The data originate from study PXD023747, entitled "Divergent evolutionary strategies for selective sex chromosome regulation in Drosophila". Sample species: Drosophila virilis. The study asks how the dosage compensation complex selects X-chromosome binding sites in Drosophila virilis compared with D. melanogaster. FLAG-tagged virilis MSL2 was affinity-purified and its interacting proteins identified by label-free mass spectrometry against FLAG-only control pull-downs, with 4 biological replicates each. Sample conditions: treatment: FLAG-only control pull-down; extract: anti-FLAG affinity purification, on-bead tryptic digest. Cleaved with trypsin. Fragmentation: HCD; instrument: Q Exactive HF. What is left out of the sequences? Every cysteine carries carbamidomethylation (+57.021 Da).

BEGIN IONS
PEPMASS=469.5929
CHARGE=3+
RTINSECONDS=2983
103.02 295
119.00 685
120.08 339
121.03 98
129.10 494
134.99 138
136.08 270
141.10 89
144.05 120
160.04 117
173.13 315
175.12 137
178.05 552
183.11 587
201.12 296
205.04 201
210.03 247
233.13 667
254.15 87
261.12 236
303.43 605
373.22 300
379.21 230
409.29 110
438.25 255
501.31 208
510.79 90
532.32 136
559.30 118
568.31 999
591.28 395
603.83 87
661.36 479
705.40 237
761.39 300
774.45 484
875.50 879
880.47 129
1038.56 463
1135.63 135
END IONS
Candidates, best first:
1. LSAPYTLEQTKR - 0.99
Mods: none
Molecular formula: C62H103N17O20
Precursor mass error: +0.2 ppm
Share of listed intensity explained: 53%
Backbone bonds with an ion: 8 of 11
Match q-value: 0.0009
Source protein: Uncharacterized protein, isoform A (Dvir\GJ20132, B4LKM7)
Protein positions: 144-155
Taxon: Drosophila virilis
Observed mass: 1405.757 Da
Order taken from the database: L1-S2, Q9-K11
Ion assignments: Y immonium at 136.08, a2 at 173.13, y1 at 175.12, b2-H2O at 183.11, b2 at 201.12, PY-CO internal at 233.13, b3-H2O at 254.15, PY internal at 261.12, y9^3 at 379.21, y7^2 at 438.25, y4 at 532.32, y9-H2O^2 at 559.30, y9^2 at 568.31, y10^2 at 603.83, y5 at 661.36, y6 at 774.45, y7 at 875.50, y8 at 1038.56